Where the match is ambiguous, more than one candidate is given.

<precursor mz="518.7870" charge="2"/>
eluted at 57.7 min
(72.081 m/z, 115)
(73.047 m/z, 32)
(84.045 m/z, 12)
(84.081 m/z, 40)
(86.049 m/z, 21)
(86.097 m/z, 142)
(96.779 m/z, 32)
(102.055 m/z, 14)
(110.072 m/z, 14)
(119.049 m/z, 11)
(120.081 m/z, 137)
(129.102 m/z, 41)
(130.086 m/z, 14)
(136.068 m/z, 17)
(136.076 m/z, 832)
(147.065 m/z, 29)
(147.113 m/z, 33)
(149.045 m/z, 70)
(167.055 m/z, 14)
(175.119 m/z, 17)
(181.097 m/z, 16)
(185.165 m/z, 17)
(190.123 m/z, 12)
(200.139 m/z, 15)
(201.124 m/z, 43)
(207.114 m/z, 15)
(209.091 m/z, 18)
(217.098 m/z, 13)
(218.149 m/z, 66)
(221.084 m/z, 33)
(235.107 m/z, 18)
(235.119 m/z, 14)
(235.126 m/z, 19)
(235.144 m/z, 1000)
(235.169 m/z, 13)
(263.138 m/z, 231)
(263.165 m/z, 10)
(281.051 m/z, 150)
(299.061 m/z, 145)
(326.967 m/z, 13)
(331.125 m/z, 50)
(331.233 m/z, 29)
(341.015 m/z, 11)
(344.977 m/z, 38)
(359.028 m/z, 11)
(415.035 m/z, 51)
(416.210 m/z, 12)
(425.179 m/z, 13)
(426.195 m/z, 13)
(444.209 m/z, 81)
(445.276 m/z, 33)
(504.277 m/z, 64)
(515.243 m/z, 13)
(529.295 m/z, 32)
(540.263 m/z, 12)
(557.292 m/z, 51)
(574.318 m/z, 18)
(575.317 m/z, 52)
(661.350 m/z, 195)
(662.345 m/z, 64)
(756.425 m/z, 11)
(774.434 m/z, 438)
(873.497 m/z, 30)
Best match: YVLSENIAK
Probability: 99%
Mods: none; Calculated mass: 1035.5601 Da; Precursor mass error: -0.6 ppm; Share of listed intensity explained: 73%; Cleavages seen: 8 of 8; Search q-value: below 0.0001; Measured neutral mass: 1035.559 Da
Fragment ions: V immonium (72.081), E-H2O immonium (84.045), K-NH3 immonium (84.081), L/I immonium (86.097), E immonium (102.055), y1-H2O (129.102), y1-NH3 (130.086), Y immonium (136.076), y1 (147.113), y2-H2O (200.139), y2-NH3 (201.124), y2 (218.149), a2 (235.144), b2 (263.138), SEN internal (331.125), y3 (331.233), LSEN internal (444.209), y4 (445.276), y5-NH3 (557.292), y5 (574.318), y6 (661.350), y7-H2O (756.425), y7 (774.434), y8 (873.497)

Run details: Organisms in this study: Escherichia coli and Bacillus subtilis subsp. subtilis 6051-HGW. Benchmark for protein-based stable isotope probing: Escherichia coli and Bacillus subtilis pure cultures were grown to saturation labeling with glucose in which 0 to 10% was replaced by single-carbon labeled 13C2 glucose (eight levels, triplicate cultures). Proteomes were measured to test algorithms estimating 13C content of peptides. Conditions of this sample: strain: ATCC 6051; material: cells; medium: Bacillus minimal medium with glucose; treatment: glucose-2-13C labeling; dose: 0% 13C2 glucose (natural abundance). The protease used was trypsin. Instrument and fragmentation method: Q Exactive Plus, HCD.